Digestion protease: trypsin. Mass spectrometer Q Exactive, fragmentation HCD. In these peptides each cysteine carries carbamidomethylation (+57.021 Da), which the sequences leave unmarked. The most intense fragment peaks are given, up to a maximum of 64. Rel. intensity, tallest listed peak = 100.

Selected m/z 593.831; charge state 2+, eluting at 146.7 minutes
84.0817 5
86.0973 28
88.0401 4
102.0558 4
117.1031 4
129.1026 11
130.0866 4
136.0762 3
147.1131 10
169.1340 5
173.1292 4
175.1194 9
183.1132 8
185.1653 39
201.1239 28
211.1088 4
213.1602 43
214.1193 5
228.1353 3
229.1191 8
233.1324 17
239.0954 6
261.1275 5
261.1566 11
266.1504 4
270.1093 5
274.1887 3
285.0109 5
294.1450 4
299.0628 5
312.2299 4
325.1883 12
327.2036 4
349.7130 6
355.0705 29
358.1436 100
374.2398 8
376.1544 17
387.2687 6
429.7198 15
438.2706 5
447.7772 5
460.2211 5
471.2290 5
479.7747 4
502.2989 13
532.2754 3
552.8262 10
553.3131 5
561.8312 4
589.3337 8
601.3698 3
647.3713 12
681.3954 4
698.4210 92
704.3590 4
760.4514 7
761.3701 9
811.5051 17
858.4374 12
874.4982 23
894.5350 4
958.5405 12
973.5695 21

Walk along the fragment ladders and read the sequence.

For the precursor at m/z 593.831 in charge state 2+, the neutral mass is 1185.647 Da.

y fragments, read from the C-terminus, starting with one water and one proton (19.018):
y1 147.1131: +128.0953 = K
y2 261.1566: +114.0435 = N
y3 374.2398: +113.0832 = L/I
y4 502.2989: +128.0591 = Q
y5 601.3698: +99.0709 = V
y6 698.4210: +97.0512 = P
y7 811.5051: +113.0841 = L/I
y8 958.5405: +147.0354 = M(+15.99)
Delta (MH+ - last y): 228.11 = a gap (could be D + L/I, or E + V, in either order)

b series from the N-terminal end, starting value H+ (1.007):
b2 229.1191: +228.1118 = a gap (could be D + L/I, or E + V, or M + P, in either order)
b3 376.1544: +147.0353 = M(+15.99)

Combined: <228.1118>M[+15.9949]LPVQLNK. These steps give only the mass of each gap. L is written for L/I.

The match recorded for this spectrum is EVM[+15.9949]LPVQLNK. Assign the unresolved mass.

228.1118 = EV (calculated 228.111)
Calculated mass 1185.643 Da; observed 1185.647 Da.

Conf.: confident
Fragment annotation: 84.08 imm K-NH3, 86.10 imm L/I, 102.06 a1, 129.10 y1-H2O, 130.09 y1-NH3, 147.11 y1, 201.12 a2, 211.11 b2-H2O, 228.14 internal VQ, 229.12 b2, 233.13 internal M[+15.9949]L-CO, 261.13 internal M[+15.9949]L, 261.16 y2, 325.19 internal PVQ, 349.71 y6^2, 358.14 b3-H2O, 374.24 y3, 376.15 b3, 438.27 internal LPVQ, 447.78 y8-CH4SO^2, 471.23 b4-H2O, 479.77 y8^2, 502.30 y4, 561.83 parent-CH4SO^2, 601.37 y5, 681.40 y6-NH3, 698.42 y6, 811.51 y7, 958.54 y8